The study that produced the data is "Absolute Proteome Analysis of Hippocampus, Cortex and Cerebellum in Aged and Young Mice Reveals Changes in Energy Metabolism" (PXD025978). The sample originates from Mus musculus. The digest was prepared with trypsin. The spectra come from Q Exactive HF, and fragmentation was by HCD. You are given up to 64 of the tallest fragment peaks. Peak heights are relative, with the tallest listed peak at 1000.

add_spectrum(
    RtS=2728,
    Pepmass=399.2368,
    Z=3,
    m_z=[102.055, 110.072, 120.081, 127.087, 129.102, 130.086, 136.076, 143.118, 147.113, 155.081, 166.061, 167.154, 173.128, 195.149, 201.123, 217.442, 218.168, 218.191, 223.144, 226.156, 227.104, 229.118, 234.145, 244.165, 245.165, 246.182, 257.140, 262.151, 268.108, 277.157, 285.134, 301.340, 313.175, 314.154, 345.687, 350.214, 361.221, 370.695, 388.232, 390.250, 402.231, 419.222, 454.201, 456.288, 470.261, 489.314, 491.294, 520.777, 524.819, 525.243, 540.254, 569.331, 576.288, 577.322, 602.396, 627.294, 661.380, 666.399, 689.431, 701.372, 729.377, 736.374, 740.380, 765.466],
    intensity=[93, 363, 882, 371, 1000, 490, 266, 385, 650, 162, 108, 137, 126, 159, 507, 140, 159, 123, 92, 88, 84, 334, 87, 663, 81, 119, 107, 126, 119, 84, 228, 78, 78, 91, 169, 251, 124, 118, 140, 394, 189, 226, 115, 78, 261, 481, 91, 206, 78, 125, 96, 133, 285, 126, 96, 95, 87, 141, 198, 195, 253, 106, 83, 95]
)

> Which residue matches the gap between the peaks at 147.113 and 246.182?
The difference is 99.069, which corresponds to valine (V), residue mass 99.068.

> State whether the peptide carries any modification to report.
Nope.

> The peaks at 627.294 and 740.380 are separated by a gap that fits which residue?
The interval measures 113.086 and matches leucine or isoleucine (L/I), residue mass 113.084.

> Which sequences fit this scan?
FHADRIPIVK, 0.99

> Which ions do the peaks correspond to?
{"y1-H2O": 129.102, "F immonium": 120.081, "y1": 147.113, "y1-NH3": 130.086, "H immonium": 110.072, "y9+++": 350.214, "b2": 285.134, "b7++": 419.222, "y2": 246.182, "b6++": 370.695, "a2": 257.140, "b5": 627.294, "b5++": 314.154, "b6": 740.380, "y8++": 456.288, "y9++": 524.819}